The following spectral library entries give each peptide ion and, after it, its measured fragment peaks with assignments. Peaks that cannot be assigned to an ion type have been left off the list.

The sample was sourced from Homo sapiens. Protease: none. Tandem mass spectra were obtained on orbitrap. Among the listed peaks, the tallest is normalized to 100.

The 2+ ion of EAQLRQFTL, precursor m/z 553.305
84.0451; 24.3 = imm(E-18)
86.0973; 100.0 = imm(L/I)
101.0715; 29.5 = imm(Q)
102.0556; 14.8 = a_1
120.0811; 37.8 = imm(F)
132.1021; 15.7 = y_1
173.0923; 11.7 = a_2
183.0773; 5.4 = b_2-18
233.1508; 20.1 = y_2
311.1360; 20.3 = b_3-18
580.3195; 10.7 = b_5-18
664.3749; 17.5 = y_5
708.3864; 22.3 = b_6-18
777.4637; 16.2 = y_6
845.4561; 8.5 = a_7
855.4415; 16.7 = b_7-18
873.4551; 11.2 = b_7
905.5112; 8.2 = y_7
974.4919; 5.3 = b_8
Posterior probability: 0.99

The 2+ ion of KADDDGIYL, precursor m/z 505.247
84.0818; 13.2 = imm(K-17)
86.0971; 55.9 = imm(L/I)
132.1024; 27.7 = y_1
136.0761; 100.0 = imm(Y)
295.1667; 19.8 = y_2
315.1680; 1.7 = b_3
403.1111; 3.2 = internal DDDG
430.1979; 2.3 = b_4
527.2123; 2.4 = b_5-18
545.2252; 2.9 = b_5
584.2368; 1.9 = b_6-18
602.2442; 7.1 = b_6
687.3312; 14.2 = a_7
697.3196; 3.8 = b_7-18
715.3247; 29.0 = b_7
850.4006; 1.2 = a_8
878.3919; 3.4 = b_8
Posterior probability: 0.99